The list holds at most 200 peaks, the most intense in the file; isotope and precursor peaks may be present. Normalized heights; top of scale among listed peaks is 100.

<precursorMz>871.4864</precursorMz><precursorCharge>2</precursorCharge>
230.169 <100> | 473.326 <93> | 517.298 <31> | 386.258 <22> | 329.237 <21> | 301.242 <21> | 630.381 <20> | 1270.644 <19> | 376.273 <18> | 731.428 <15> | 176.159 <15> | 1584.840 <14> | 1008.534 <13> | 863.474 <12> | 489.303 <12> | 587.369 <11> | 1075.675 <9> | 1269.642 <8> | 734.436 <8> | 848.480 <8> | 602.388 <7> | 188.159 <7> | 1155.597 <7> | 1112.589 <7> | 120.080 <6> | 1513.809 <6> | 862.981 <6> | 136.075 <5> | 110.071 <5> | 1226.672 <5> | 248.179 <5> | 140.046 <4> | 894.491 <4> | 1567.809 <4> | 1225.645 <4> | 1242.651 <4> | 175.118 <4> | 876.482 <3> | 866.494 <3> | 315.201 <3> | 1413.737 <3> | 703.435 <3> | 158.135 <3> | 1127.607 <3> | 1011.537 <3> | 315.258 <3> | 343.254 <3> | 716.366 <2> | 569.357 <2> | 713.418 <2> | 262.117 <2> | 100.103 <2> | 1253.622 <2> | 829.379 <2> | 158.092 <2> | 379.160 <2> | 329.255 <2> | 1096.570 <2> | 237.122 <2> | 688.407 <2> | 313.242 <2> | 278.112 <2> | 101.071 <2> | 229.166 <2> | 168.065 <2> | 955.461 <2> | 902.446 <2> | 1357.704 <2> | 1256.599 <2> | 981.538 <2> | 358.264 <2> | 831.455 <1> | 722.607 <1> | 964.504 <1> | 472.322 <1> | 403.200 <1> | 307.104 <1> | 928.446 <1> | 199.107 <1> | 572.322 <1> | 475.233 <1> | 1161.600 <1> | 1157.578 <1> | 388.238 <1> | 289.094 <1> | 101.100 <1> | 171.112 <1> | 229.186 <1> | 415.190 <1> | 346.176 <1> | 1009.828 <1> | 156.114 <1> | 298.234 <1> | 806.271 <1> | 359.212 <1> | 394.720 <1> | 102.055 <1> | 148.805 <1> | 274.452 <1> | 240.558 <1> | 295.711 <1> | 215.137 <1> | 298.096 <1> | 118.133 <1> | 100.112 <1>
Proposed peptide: (tmt)-VGMITYNFNPK(tmt)
Match probability: 99%
Modified residues: a TMT 6/10/11-plex tag on the N-terminus and a TMT 6/10/11-plex tag on K11; Error: -3.2 ppm; Share of listed intensity explained: 70%; Cleavages seen: 10 of 10; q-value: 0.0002; Observed mass: 1740.958 Da; Order not fixed by the main ion series: none
What each peak is:
376.273,y1
473.326,y2
587.369,y3
734.436,y4
848.480,y5
1011.537,y6
1112.589,y7
1413.737,y10
329.237,b1
386.258,b2
517.298,b3
630.381,b4
731.428,b5
894.491,b6
1008.534,b7
1155.597,b8
1269.642,b9
569.357,y3-H2O
831.455,y5-NH3
713.418,b5-H2O
876.482,b6-H2O
301.242,a1
358.264,a2
489.303,a3
602.388,a4
703.435,a5
866.494,a6
1127.607,a8
215.137,IT internal
262.117,NF internal
278.112,YN internal
346.176,MIT internal
379.160,TYN internal
403.200,GMIT internal
120.080,imm(F)
136.075,imm(Y)
230.169,whole tag

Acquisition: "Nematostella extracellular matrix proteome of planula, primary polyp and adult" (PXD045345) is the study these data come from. The analysed material came from Nematostella vectensis. Experimental condition: material: decellularized mesoglea (extracellular matrix). Proteins were cut into peptides with trypsin. Instrument | Q Exactive.